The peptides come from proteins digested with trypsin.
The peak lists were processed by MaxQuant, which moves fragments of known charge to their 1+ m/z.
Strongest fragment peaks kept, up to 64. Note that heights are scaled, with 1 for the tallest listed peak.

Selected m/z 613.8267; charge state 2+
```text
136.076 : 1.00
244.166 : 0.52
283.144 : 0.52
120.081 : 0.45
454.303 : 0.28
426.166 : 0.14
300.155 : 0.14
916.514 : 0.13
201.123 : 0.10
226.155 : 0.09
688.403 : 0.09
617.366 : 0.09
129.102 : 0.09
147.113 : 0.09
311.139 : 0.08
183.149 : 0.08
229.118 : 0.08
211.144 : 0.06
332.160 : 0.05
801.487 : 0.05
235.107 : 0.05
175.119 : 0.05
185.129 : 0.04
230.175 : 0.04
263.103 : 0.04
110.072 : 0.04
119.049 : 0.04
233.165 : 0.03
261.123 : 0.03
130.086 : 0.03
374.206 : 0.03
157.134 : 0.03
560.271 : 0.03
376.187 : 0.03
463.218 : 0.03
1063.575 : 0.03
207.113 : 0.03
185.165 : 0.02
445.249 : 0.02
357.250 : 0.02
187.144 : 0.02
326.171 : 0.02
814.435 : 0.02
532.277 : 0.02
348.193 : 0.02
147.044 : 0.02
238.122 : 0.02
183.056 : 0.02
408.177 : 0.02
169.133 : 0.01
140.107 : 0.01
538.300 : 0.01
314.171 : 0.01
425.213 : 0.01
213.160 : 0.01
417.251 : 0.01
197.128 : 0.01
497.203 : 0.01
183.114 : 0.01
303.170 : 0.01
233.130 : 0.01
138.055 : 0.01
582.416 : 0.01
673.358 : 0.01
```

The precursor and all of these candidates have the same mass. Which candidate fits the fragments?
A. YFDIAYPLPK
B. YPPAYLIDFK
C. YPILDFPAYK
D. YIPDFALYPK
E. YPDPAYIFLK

Final answer: A, YFDIAYPLPK. b and y ions with a match: 11 for A, 3 for B, 4 for C, 4 for D and 3 for E.

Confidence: 0.99
Ion assignments: 136.076 -> Y immonium, 244.166 -> y2, 283.144 -> a2, 120.081 -> F immonium, 454.303 -> y4, 426.166 -> b3, 300.155 -> DIA internal, 916.514 -> y8, 201.123 -> DI-CO internal, 226.155 -> y2-H2O, 688.403 -> y6, 617.366 -> y5, 129.102 -> y1-H2O, 147.113 -> y1, 311.139 -> b2, 183.149 -> PL-CO internal, 229.118 -> DI internal, 211.144 -> PL internal, 332.160 -> AYP internal, 801.487 -> y7, 235.107 -> AY internal, 185.129 -> IA internal, 263.103 -> FD internal, 261.123 -> YP internal, 130.086 -> y1-NH3, 374.206 -> YPL internal, 157.134 -> IA-CO internal, 376.187 -> FDI internal, 463.218 -> DIAY internal, 1063.575 -> y9, 207.113 -> AY-CO internal, 357.250 -> y3, 348.193 -> IAY internal, 233.130 -> YP-CO internal